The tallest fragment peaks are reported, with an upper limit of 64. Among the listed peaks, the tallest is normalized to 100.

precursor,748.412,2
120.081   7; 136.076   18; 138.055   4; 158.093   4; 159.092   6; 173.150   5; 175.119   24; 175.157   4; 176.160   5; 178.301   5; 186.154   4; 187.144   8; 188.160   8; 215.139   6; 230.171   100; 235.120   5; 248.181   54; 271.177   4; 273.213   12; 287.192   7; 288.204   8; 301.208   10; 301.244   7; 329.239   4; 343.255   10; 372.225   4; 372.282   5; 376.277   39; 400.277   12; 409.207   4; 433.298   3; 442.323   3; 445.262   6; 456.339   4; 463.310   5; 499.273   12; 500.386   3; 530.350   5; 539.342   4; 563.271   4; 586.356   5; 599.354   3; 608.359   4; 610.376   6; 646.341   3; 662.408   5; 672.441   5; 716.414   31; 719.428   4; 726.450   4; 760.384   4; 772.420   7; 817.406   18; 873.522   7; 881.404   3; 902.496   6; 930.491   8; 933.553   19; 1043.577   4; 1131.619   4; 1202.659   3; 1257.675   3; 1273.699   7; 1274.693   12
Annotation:
175.119	y1
288.204	y2
672.441	y6
933.553	y8
301.208	b1
563.271	b3
881.404	b6
158.093	y1-NH3
271.177	y2-NH3
372.225	y3-NH3
1131.619	y10-CH4SO
499.273	b3-CH4SO
646.341	b4-CH4SO
760.384	b5-CH4SO
817.406	b6-CH4SO
930.491	b7-CH4SO
1043.577	b8-CH4SO
273.213	a1
716.414	p-CH4SO 2+
120.081	Imm-F
230.171	intact tag
Proposed peptide: (tmt)-AM(ox)DFNGILTIR, probability 99%
Formula: C63[13C]4H111N16[15N]O19S
Calculated monoisotopic mass: 1494.8067 Da
Observed mass: 1494.809 Da

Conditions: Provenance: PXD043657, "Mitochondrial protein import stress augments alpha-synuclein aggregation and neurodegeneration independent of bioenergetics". The biological material was derived from Mus musculus. Sample details: material: spinal cord, Triton X-100 insoluble fraction; extract: 0.5% Triton X-100 insoluble fraction. Digest: trypsin. MS instrument: Orbitrap Fusion Lumos.